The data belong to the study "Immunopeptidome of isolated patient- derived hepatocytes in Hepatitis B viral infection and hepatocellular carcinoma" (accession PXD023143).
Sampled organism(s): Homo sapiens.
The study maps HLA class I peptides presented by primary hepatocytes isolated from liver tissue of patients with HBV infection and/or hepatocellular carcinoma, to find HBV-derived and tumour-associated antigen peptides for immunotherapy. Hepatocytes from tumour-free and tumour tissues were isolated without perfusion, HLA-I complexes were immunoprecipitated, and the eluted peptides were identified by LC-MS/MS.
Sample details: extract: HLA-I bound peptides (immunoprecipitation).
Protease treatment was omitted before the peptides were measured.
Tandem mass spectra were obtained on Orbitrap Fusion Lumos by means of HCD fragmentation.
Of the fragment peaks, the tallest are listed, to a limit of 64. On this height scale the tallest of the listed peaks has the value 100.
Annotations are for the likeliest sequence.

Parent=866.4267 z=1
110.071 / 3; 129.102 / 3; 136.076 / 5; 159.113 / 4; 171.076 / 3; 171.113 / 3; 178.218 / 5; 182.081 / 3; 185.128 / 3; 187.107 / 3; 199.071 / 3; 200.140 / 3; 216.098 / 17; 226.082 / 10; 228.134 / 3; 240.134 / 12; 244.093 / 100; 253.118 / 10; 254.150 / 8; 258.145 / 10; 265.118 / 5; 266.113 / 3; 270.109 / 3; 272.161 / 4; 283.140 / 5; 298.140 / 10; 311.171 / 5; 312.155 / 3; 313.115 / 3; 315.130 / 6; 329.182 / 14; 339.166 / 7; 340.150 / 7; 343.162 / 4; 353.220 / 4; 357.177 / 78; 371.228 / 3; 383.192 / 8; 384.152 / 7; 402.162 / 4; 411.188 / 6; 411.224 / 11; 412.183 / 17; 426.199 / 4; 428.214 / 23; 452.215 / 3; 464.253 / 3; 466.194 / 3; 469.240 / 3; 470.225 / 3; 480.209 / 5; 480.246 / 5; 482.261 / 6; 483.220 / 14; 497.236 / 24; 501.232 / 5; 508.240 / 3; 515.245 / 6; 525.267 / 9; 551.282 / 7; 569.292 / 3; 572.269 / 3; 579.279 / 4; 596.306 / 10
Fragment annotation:
m/z 136.076: immonium Y
m/z 159.113: SV-CO internal
m/z 171.113: VA internal
m/z 182.081: y1
m/z 185.128: IA internal
m/z 187.107: SV internal
m/z 216.098: a2
m/z 240.134: ASV-H2O internal
m/z 244.093: b2
m/z 253.118: y2
m/z 254.150: IAS-H2O internal
m/z 258.145: ASV internal
m/z 272.161: IAS internal
m/z 329.182: a3
m/z 357.177: b3
m/z 371.228: IASV internal
m/z 411.188: b4-NH3
m/z 428.214: b4
m/z 497.236: b5-H2O
m/z 515.245: b5
m/z 596.306: b6-H2O
What it could be:
1) NEIASVAY, probability 99%
Modifications: none
Molecular formula: C38H59N9O14
Calculated monoisotopic mass: 865.4181 Da
Precursor error: +1.5 ppm
Source protein: Eukaryotic translation initiation factor 3 subunit D (EIF3D, O15371)
Protein positions: 351-358
Measured neutral mass: 865.419 Da
Residues whose order the peaks leave open: N1-E2